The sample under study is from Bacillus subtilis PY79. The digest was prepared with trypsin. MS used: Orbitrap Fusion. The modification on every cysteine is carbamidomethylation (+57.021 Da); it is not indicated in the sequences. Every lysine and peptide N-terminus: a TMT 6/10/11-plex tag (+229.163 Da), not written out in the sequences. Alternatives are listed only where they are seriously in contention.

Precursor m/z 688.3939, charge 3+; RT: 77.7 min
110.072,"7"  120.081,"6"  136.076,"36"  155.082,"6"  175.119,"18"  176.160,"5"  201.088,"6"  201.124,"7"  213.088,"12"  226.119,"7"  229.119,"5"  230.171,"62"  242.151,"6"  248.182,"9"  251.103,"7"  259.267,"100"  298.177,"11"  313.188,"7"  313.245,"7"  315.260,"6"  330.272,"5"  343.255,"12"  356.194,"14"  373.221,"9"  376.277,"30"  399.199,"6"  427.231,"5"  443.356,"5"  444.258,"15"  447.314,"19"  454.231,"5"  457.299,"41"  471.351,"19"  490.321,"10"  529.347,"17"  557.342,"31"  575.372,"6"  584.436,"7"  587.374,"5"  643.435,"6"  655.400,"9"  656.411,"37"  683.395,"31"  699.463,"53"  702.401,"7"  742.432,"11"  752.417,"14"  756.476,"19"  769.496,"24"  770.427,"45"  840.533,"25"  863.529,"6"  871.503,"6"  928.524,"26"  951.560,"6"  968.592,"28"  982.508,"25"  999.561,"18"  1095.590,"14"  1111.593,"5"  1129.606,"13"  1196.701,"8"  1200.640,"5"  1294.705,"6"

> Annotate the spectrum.
- 175.119: y1
- 230.171: tag ion
- 313.188: IQA internal
- 315.260: a1
- 343.255: b1
- 356.194: y3-17
- 373.221: y3
- 427.231: y4-17
- 444.258: y4
- 454.231: PN[+0.9840]IQ internal
- 457.299: b2
- 557.342: y5
- 655.400: a4
- 656.411: y6
- 683.395: b4
- 742.432: a5
- 752.417: b5-18
- 769.496: y7
- 770.427: b5
- 840.533: y8
- 951.560: y9-17
- 968.592: y9
- 982.508: b7
- 1095.590: b8
- 1196.701: y11

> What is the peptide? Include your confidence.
{"INPESPN[+0.9840]IQAIVIAPTR": 0.98}

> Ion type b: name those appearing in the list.
b1, b2, b4, b5, b7 and b8.